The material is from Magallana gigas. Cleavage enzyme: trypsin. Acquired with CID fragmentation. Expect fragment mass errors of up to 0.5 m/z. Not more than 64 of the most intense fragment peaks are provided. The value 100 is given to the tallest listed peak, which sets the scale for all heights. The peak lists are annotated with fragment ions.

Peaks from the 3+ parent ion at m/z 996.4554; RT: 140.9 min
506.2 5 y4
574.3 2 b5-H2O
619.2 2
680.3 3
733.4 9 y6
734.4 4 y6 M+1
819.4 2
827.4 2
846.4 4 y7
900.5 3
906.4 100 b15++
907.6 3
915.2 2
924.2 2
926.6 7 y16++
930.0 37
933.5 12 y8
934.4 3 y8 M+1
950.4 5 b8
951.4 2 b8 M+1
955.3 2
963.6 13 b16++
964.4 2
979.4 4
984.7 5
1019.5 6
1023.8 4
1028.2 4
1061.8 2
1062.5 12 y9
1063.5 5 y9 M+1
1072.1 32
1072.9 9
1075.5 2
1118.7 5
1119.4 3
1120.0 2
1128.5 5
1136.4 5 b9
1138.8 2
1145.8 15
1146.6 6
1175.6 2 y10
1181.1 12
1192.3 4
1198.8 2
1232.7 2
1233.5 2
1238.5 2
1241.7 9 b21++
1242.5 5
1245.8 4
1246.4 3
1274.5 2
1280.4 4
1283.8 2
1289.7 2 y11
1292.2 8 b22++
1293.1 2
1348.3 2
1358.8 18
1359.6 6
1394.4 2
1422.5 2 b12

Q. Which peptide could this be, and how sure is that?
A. VSELYDNEWTNAM(ox)ENLESLNITEEK - 99%

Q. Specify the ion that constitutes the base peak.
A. The annotation at m/z 906.4 is b15++, which stands for the first 15 residues (VSELYDNEWTNAMEN), charge 2+.

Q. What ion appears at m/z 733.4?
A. Identity of m/z 733.4: y6 - the last 6 residues (NITEEK), charge 1+.

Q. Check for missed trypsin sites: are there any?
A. No, none.

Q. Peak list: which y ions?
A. y4, y6, y7, y8, y9, y10, y11 and y16.